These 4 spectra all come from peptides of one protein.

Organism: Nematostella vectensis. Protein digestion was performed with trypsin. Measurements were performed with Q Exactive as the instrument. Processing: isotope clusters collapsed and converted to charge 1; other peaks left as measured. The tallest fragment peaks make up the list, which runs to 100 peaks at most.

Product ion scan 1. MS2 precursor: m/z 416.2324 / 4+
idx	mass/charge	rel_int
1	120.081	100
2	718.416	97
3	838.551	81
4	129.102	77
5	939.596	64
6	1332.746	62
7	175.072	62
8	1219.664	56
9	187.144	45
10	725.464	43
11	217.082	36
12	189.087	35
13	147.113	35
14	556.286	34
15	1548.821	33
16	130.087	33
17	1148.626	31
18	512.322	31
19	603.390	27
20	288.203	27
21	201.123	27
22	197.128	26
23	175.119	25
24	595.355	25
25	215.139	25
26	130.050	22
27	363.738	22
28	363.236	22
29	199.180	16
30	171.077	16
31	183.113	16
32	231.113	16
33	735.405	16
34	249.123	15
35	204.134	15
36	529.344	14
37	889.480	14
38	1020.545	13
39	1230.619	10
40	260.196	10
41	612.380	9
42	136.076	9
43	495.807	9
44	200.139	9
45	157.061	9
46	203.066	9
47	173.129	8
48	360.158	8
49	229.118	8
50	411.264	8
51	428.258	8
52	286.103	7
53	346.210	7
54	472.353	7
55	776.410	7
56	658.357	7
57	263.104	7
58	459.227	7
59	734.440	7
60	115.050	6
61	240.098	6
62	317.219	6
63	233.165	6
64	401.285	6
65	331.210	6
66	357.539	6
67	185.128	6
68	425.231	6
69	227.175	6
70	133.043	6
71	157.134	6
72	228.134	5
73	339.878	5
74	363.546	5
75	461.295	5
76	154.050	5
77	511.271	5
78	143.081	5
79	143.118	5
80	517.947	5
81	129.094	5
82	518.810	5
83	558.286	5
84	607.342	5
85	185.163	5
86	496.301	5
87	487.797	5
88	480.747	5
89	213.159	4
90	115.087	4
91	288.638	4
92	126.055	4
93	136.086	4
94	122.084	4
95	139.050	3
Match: LSEIAKMLNDRLMK, probability 99%
Peak assignments: 129.102: y1-H2O, 130.087: y1-NH3, 147.113: y1, 173.129: a2, 183.113: b2-H2O, 201.123: b2, 558.286: b10^2, 776.410: y6, 1148.626: y9, 1219.664: y10, 1332.746: y11, 1548.821: y13

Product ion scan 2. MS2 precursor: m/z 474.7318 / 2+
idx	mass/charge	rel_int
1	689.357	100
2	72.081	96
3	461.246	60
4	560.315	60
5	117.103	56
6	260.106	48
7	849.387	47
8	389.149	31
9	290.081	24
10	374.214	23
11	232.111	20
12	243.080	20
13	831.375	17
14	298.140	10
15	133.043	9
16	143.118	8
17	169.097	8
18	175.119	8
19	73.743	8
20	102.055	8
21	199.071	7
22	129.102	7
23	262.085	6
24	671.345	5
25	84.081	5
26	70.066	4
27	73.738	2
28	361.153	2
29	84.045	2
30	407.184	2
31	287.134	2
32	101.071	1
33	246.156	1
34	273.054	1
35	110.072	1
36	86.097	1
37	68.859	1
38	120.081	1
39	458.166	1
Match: VC(cam)EVSGAAR, probability 99%
Peak assignments: 72.081: imm. V, 84.045: imm. E-H2O, 102.055: imm. E, 133.043: imm. C(cam), 175.119: y1, 232.111: a2, 246.156: y2, 260.106: b2, 262.085: internal-C(cam)E-CO, 287.134: internal-SGAA, 290.081: internal-C(cam)E, 361.153: a3, 374.214: y4, 389.149: b3, 461.246: y5, 560.315: y6, 671.345: y7-H2O, 689.357: y7, 831.375: y8-H2O, 849.387: y8

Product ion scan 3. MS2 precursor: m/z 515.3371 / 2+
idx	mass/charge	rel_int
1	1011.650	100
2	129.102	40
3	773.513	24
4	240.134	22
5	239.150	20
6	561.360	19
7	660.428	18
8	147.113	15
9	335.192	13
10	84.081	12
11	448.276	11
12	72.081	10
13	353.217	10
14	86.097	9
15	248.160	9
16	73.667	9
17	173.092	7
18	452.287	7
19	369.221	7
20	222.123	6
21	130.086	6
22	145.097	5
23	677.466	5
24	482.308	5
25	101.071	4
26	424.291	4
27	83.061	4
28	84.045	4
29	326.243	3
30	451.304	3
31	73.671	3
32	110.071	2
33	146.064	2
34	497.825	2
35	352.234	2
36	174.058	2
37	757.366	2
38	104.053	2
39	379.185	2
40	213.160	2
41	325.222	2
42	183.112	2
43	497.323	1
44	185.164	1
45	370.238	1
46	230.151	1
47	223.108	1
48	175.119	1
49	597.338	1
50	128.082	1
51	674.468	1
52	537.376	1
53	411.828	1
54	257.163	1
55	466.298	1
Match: QKLVLLSTK, probability 99%
Peak assignments: 72.081: imm. V, 84.045: imm. Q-NH3, 84.081: imm. K-NH3, 86.097: imm. L/I, 101.071: a1, 129.102: y1-H2O, 130.086: y1-NH3, 147.113: y1, 185.164: internal-LV-CO, 213.160: internal-LV, 230.151: y2-H2O, 239.150: b2-H2O, 240.134: b2-NH3, 248.160: y2, 257.163: b2, 326.243: internal-LVL, 335.192: y3, 352.234: b3-H2O, 353.217: b3-NH3, 448.276: y4, 451.304: y8^2, 452.287: b4-NH3, 561.360: y5, 660.428: y6, 677.466: b6-H2O, 773.513: y7

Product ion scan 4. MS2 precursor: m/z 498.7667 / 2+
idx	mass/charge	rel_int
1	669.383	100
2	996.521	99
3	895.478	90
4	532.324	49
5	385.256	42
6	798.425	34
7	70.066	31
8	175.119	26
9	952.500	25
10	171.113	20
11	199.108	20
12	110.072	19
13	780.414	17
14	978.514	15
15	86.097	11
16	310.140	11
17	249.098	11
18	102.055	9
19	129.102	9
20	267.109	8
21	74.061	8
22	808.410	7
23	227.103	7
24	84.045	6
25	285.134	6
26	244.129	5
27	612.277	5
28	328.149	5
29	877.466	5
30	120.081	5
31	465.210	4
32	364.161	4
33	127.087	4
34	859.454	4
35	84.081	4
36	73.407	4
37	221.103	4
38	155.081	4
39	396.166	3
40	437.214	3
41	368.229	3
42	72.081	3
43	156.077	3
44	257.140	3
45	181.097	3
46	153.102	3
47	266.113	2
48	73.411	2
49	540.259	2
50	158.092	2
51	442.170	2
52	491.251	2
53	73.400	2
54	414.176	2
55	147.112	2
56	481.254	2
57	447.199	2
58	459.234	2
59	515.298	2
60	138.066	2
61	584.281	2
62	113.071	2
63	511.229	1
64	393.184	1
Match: TPEHFPIR, probability 99%
Peak assignments: 70.066: imm. P, 74.061: a1, 84.045: imm. E-H2O, 86.097: imm. L/I, 102.055: imm. E, 110.072: imm. H, 120.081: imm. F, 158.092: y1-NH3, 171.113: a2, 175.119: y1, 181.097: b2-H2O, 199.108: b2, 227.103: internal-PE, 249.098: internal-EH-H2O, 257.140: internal-HF-CO, 267.109: internal-EH, 285.134: internal-HF, 310.140: b3-H2O, 328.149: b3, 364.161: internal-PEH, 368.229: y3-NH3, 385.256: y3, 396.166: internal-EHF-H2O, 414.176: internal-EHF, 437.214: a4, 447.199: b4-H2O, 465.210: b4, 511.229: internal-PEHF, 515.298: y4-NH3, 532.324: y4, 584.281: a5, 612.277: b5, 669.383: y5, 780.414: y6-H2O, 798.425: y6, 877.466: y7-H2O, 895.478: y7, 996.521: p

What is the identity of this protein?
Vitellogenin (NEMVEDRAFT_v1g205229, A7S177).

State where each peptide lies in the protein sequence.
QKLVLLSTK (335-343), TPEHFPIR (506-513), LSEIAKMLNDRLMK (543-556), VCEVSGAAR (1403-1411).

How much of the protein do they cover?
40/1488 residues (3%).